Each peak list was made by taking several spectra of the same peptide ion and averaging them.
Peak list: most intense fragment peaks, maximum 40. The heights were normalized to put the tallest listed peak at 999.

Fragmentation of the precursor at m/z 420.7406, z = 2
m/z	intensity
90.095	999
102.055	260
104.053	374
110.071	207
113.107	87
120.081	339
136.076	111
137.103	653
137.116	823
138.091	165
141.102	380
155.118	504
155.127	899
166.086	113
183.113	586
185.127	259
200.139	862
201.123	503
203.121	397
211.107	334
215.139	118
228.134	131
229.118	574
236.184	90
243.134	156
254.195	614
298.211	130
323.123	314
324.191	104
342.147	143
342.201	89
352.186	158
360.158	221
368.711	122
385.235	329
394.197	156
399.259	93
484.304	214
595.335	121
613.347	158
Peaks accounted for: y1 +K[Label:13C(6)15N(2)] at 155.127; y2 +V at 254.195; y3 +M at 385.235; y4 +V at 484.304; y5 +E at 613.347; b2 +NL at 228.134; y1-H2O at 137.116; y2-H2O at 236.184; y5-H2O at 595.335; b2-NH3 at 211.107; a2 at 200.139; int LEV-H2O at 324.191; int EVM-H2O at 342.147; int LEV at 342.201; int EVM at 360.158; imm. E at 102.055; imm. M at 104.053
Top hit: NLEVMVK[Label:13C(6)15N(2)], 0.99
Elemental formula: C30[13C]6H65N7[15N]2O11S; Explained intensity: 45%; Bonds covered: 5 of 6; Protein match: Small ribosomal subunit protein uS11 (rpsK, P0A7R9); Residues: 81-87; Order taken from the database: N1-L2

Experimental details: Sample organism: Escherichia coli. The data were collected using HCD fragmentation.